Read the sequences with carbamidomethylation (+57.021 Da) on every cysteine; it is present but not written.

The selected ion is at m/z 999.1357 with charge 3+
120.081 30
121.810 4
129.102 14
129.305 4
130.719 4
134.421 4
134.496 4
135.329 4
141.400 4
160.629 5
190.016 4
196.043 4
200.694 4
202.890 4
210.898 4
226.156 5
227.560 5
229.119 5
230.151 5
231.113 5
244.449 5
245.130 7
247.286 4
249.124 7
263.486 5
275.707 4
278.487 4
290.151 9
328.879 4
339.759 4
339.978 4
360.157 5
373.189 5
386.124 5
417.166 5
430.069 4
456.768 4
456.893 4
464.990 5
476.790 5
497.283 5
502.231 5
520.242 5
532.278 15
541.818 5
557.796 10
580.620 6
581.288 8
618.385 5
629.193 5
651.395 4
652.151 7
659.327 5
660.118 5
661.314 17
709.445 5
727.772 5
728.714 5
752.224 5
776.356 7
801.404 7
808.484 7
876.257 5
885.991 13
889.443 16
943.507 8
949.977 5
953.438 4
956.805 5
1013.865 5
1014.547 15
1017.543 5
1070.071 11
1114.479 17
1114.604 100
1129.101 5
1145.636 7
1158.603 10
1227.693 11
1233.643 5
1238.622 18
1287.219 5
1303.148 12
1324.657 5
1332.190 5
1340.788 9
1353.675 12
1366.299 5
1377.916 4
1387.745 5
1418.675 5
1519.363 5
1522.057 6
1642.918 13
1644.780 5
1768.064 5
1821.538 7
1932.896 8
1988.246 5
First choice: AAFTECCQAADKAACLLPKLDELRDE, 0.90
Modifications: only the fixed ones; Chemical formula: C125H203N35O44S3; Calculated monoisotopic mass: 2994.3885 Da; Taxon: Homo sapiens; Precursor neutral mass: 2994.385 Da; Order not shown by the fragments: A1-F3, T4-E5, C7-Q8, K12-L16, L23-E26
Peak labels: 532.278 -> y4 | 661.314 -> y5 | 776.356 -> y6 | 889.443 -> y7 | 1017.543 -> y8 | 1114.604 -> y9 | 557.796 -> y9^2 | 1227.693 -> y10 | 885.991 -> y15^2 | 943.507 -> y16^2 | 1014.547 -> y18^2 | 1158.603 -> y20^2 | 290.151 -> b3 | 520.242 -> b5 | 1070.071 -> y19-17^2 | 1418.675 -> y24-17^2 | 373.189 -> b4-18 | 502.231 -> b5-18 | 120.081 -> imm F

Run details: Derived from Homo sapiens. Experimental condition: clinical group: histologically normal; time: fetal; material: gut; extract: basic reversed-phase peptide fractionation; method: basic reversed-phase fractionation, LTQ Orbitrap Elite; fraction: 23. Fragmentation by HCD.